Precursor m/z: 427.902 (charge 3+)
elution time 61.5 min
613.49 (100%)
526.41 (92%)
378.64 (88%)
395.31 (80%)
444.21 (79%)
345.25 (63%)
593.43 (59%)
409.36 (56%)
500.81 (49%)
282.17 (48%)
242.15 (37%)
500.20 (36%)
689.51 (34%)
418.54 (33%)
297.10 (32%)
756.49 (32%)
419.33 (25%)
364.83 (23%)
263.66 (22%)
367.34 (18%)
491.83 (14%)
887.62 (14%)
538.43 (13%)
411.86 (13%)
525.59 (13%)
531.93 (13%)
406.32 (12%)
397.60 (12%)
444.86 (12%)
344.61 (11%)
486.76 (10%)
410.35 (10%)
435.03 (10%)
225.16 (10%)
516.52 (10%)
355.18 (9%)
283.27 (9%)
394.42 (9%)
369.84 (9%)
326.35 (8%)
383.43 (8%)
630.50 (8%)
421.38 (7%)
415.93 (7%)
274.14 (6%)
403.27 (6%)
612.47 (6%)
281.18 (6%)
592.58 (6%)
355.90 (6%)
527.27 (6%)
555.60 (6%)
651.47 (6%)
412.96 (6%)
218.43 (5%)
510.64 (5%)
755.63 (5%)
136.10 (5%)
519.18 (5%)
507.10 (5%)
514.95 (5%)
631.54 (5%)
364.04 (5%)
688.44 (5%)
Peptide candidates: {"SR[Label:13C(6)15N(4)]LPEYMIPR[Label:13C(6)15N(4)]": "very high, 99%"}
Explained intensity: 55% | Bond coverage: 6 of 9 | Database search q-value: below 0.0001 | Source protein: D-alanine--D-alanyl carrier protein ligase (dltA, A6QFE3) | Residues: 449-458 | Taxon: Staphylococcus aureus | Precursor neutral mass: 1280.684 Da | Order not fixed by the main ion series: S1-R2, P4-E5, P9-R10
Matched peaks: [(136.10, "imm. Y"), (263.66, "y4++"), (282.17, "y2+"), (297.10, "b5++"), (345.25, "y5++"), (367.34, "b3+"), (369.84, "b6-H2O++"), (378.64, "b6++"), (395.31, "y3+"), (444.21, "b7++"), (491.83, "b8-H2O++"), (500.81, "b8++"), (514.95, "y8++"), (526.41, "y4+"), (527.27, "y4+ iso1"), (593.43, "b5+"), (689.51, "y5+"), (756.49, "b6+"), (887.62, "b7+")]

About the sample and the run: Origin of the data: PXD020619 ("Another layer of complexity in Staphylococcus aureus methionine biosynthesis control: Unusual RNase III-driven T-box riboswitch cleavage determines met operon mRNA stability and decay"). The sample originates from Staphylococcus aureus subsp. aureus str. Newman. Enzymatic digestion was performed using trypsin. Tandem mass spectra were obtained by CID. Fragments were measured at unit resolution, so match them within 0.5 m/z.